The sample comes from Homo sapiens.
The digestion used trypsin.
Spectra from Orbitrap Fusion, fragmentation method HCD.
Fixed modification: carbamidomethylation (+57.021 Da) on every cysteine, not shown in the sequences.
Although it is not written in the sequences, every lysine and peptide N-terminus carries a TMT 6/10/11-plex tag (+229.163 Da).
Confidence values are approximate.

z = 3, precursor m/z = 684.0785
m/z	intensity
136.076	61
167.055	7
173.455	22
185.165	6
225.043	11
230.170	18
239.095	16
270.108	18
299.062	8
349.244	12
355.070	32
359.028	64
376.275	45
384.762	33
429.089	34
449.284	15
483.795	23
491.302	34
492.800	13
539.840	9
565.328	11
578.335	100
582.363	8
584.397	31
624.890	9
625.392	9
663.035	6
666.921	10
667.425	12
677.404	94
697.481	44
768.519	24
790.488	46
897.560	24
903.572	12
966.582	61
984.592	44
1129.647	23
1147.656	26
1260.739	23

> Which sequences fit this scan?
ILQIAESYLIVSDK [99%]

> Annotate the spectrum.
136.076 [Imm-Y]; 230.170 [cleaved tag]; 376.275 [y1]; 491.302 [y2]; 578.335 [y3]; 584.397 [b3]; 677.404 [y4]; 697.481 [b4]; 768.519 [b5]; 790.488 [y5]; 897.560 [b6]; 903.572 [y6]; 966.582 [b7-H2O]; 984.592 [b7]; 1129.647 [b8-H2O]; 1147.656 [b8]; 1260.739 [b9]

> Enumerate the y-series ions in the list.
y1, y2, y3, y4, y5 and y6.

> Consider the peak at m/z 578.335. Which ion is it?
What appears at m/z 578.335 is y3, namely the last 3 residues (SDK), charge 1+.

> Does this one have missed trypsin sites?
No.

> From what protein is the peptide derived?
Tubulin-specific chaperone D (TBCD, Q9BTW9), residues 189 to 202.